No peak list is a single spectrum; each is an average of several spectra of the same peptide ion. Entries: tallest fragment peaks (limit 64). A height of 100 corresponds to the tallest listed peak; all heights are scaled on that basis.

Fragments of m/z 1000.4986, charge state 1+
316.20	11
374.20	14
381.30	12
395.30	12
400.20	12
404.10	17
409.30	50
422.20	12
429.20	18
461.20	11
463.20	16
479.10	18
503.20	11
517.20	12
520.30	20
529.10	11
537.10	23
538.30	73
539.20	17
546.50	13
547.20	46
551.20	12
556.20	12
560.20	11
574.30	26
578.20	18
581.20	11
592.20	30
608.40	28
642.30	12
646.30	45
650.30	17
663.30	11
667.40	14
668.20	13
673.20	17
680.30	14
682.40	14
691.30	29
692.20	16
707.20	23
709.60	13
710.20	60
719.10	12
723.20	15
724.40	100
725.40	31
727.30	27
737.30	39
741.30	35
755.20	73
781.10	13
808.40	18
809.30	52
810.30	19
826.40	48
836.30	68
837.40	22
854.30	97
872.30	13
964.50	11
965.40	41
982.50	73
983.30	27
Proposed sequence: YLGEEYVK
Reliability: confident, 99%
Other possibilities: n/a
Modifications: none; Matched intensity: 47%; Protein match: Serotransferrin (TF, P02787); Species: Homo sapiens
Labelled peaks:
409.30	y3
463.20	b4
520.30	y4-H2O
538.30	y4
539.20	y4 iso1
574.30	b5-H2O
592.20	b5
667.40	y5
724.40	y6
725.40	y6 iso1
727.30	a6
737.30	b6-H2O
755.20	b6
826.40	a7
836.30	b7-H2O
854.30	b7
982.50	parent-H2O

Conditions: This one is from Homo sapiens. Peptides were fragmented with CID. Expect fragment mass errors of up to 0.5 m/z.